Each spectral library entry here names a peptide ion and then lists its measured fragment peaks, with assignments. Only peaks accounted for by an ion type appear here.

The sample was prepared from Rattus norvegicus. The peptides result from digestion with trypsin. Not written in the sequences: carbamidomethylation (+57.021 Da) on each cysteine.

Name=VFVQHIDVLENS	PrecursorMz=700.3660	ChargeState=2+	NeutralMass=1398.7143
Mass  Abundance  label
102.0554  0.36  imm E
106.0504  0.22  y1
110.0717  0.49  imm H
120.0811  0.89  imm F
185.1648  0.07  int(VL-CO)
202.0824  0.44  y2-H2O
203.0663  0.96  y2-NH3
213.1599  0.07  int(VL)
215.1393  0.10  int(LE-CO)
219.1493  0.74  a2
220.0930  0.45  y2
223.1552  0.12  int(HI-CO)
226.0824  0.30  int(EN-H2O)
228.1343  0.10  int(VQ)
243.1340  0.18  int(LE)
244.0930  0.17  int(EN)
247.1442  0.53  b2
251.1503  0.16  int(HI)
266.1248  0.13  int(QH)
331.1248  0.07  y3-H2O
346.2127  0.15  b3
365.1937  0.22  int(VQH)
366.1772  0.38  int(HID)
379.2090  0.08  int(QHI)
420.2246  0.11  b7(2+)
465.2452  0.15  int(HIDV)
494.2365  0.09  int(QHID)
512.2623  0.14  int(FVQH)
583.3359  0.25  a5
611.3308  0.47  b5
724.4144  0.35  b6
839.4413  1.00  b7
910.5154  0.16  a8
938.5090  0.52  b8
1051.5991  0.12  b9
//
Assignment confidence: 99%

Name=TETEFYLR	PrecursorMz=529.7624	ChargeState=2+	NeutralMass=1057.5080
Mass  Abundance  label
102.0554  0.19  imm E
120.0809  0.34  imm F
136.0757  0.30  imm Y
158.0922  0.05  y1-NH3
175.1189  0.50  y1
203.1026  1.00  a2
213.0865  0.10  b2-H2O
231.0974  0.49  b2
271.1761  0.11  y2-NH3
288.2026  0.09  y2
378.1655  0.10  int(TEF)
434.2392  0.09  y3-NH3
451.2656  0.14  y3
521.2517  0.10  precursor-NH3(2+)
598.3339  0.44  y4
727.3727  0.14  y5
828.4241  0.54  y6
//
Assignment confidence: 99%

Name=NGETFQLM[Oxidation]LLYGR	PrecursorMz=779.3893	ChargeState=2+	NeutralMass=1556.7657
Mass  Abundance  label
101.0713  0.26  imm Q
102.0554  0.47  imm E
120.0809  0.82  imm F
136.0756  0.21  imm Y
144.0766  0.30  a2
155.0450  0.20  b2-NH3
172.0715  1.00  b2
175.1188  0.52  y1
187.0711  0.11  int(GE)
221.1281  0.26  int(TF-CO)
232.1403  0.52  y2
249.1223  0.19  int(TF)
276.1344  0.23  int(FQ)
283.1039  0.18  b3-H2O
284.0876  0.36  b3-NH3
301.1143  0.62  b3
385.1354  0.19  b4-NH3
395.2043  0.62  y3
508.2883  0.44  y4
704.4052  0.31  y6-CH4SO
817.4909  0.29  y7-CH4SO
945.5493  0.28  y8-CH4SO
1092.6138  0.17  y9-CH4SO
1093.6165  0.22  y9-CH4SO iso1
1193.6624  0.26  y10-CH4SO
//
Assignment confidence: 99%

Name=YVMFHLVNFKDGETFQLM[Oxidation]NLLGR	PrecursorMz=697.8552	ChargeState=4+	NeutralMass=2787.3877
Mass  Abundance  label
101.0713  0.31  imm Q
104.0531  0.07  imm M
110.0716  0.21  imm H
120.0810  1.00  imm F
136.0757  0.78  imm Y
158.0923  0.08  y1-NH3
175.1190  0.22  y1
199.1803  0.10  int(LL-CO)
200.1393  0.14  int(NL-CO)
215.1137  0.10  y2-NH3
223.1551  0.04  int(HL-CO)
227.1756  0.11  int(LL)
228.1343  0.19  int(NL)
232.1404  0.28  y2
235.1439  0.63  a2
251.1497  0.08  int(HL)
263.1391  0.26  b2
285.1347  0.11  int(FH)
302.0977  0.06  int(DGE)
328.1974  0.08  y3-NH3
341.2178  0.10  int(NLL)
345.2244  0.48  y3
416.1747  0.16  int(MFH)
458.3078  0.17  y4
529.2583  0.09  int(MFHL)
555.3251  0.07  y5-NH3
572.3503  0.43  y5
655.3875  0.29  y6-CH4SO
678.3067  0.11  b5
719.3864  0.19  y6
763.3934  0.06  a6
768.4690  0.19  y7-CH4SO
791.3923  0.16  b6
832.4682  0.11  y7
890.4561  0.15  b7
896.5277  0.06  y8-CH4SO
1151.5674  0.13  b9
//
Assignment confidence: 99%